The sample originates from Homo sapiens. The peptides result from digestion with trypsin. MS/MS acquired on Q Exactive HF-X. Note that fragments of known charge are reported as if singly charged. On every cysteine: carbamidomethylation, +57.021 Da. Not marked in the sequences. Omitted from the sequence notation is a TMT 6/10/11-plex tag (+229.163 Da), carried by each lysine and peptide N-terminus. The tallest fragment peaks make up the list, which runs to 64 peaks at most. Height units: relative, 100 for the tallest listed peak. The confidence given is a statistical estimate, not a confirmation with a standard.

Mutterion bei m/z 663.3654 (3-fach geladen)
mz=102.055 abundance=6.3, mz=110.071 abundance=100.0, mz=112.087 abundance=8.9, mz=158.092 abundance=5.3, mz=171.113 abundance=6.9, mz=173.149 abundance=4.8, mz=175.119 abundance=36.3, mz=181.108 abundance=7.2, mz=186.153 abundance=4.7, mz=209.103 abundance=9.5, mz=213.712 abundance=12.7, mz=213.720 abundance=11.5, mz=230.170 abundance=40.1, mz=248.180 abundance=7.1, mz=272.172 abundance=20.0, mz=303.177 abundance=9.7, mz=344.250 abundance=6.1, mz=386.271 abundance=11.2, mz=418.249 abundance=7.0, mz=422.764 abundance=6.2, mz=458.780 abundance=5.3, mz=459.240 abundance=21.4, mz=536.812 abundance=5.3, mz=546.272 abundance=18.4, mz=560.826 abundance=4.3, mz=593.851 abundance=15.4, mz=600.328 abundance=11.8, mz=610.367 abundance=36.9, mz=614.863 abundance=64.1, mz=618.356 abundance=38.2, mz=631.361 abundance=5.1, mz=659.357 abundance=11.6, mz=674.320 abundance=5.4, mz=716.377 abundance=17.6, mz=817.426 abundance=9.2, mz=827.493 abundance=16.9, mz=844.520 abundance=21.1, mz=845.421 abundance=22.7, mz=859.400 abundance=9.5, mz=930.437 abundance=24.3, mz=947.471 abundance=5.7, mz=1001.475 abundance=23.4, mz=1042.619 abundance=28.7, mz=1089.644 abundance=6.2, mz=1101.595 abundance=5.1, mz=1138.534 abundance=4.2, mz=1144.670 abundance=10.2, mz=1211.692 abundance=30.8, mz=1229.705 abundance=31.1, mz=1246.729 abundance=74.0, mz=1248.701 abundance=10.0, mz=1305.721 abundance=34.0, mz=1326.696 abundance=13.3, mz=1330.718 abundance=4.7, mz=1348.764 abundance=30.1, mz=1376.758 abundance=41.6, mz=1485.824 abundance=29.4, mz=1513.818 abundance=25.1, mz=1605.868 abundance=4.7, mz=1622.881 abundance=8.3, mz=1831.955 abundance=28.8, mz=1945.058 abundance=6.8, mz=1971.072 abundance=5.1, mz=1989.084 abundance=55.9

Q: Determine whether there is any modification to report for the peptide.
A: No, none.

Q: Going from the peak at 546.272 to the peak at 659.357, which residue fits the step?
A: Spacing 113.085 -> leucine or isoleucine (L/I), residue mass 113.084.

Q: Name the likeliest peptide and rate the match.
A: GGDSIGETPTPGASKR (prob. 99%)

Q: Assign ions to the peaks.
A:
102.06,immonium E
112.09,immonium R-NH3
158.09,y1-NH3
175.12,y1
230.17,whole tag
422.76,y6²⁺
459.24,b3
546.27,b4
631.36,a5
659.36,b5
716.38,b6
817.43,a7
827.49,y6-NH3
844.52,y6
845.42,b7
1042.62,y8

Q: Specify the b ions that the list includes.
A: b3, b4, b5, b6 and b7.

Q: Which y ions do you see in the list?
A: y1, y6 and y8.

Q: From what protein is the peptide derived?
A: Splicing factor 3B subunit 1 (SF3B1, O75533), residues 319 to 334.

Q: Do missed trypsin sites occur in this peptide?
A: Missed after K15; count 1.